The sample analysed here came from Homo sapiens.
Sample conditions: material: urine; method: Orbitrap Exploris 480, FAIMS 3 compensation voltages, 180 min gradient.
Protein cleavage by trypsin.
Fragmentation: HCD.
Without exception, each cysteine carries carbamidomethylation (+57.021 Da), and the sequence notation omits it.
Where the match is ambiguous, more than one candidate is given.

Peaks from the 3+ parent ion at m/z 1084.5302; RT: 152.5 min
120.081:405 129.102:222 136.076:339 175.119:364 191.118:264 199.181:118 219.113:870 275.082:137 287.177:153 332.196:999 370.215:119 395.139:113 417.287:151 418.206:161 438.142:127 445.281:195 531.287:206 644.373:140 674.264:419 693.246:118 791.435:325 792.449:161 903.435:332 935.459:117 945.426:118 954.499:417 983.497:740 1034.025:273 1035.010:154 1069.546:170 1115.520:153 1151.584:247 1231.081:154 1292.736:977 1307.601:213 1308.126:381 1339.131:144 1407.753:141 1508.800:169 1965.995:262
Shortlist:
* FALLMTNCYATPSSN[Deamidated]ATDPLKYFIIQDR | high
Precursor mass error: +0.3 ppm
Share of listed intensity explained: 72%
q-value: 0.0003
From protein: Uromodulin (UMOD, P07911)
Residues: 499-526
Organism: Homo sapiens
Precursor neutral mass: 3250.569 Da
Peak identities: F immonium (120.081), Y immonium (136.076), y1 (175.119), a2 (191.118), b2 (219.113), internal-NC (275.082), b3 (332.196), internal-CYA (395.139), a4 (417.287), y3 (418.206), internal-NCY (438.142), b4 (445.281), y4 (531.287), y5 (644.373), y6 (791.435), y7 (954.499), y17²⁺ (983.497), y18²⁺ (1034.025), y19²⁺ (1069.546), b22²⁺ (1231.081), y10 (1292.736), y11 (1407.753), y12 (1508.800), y17 (1965.995)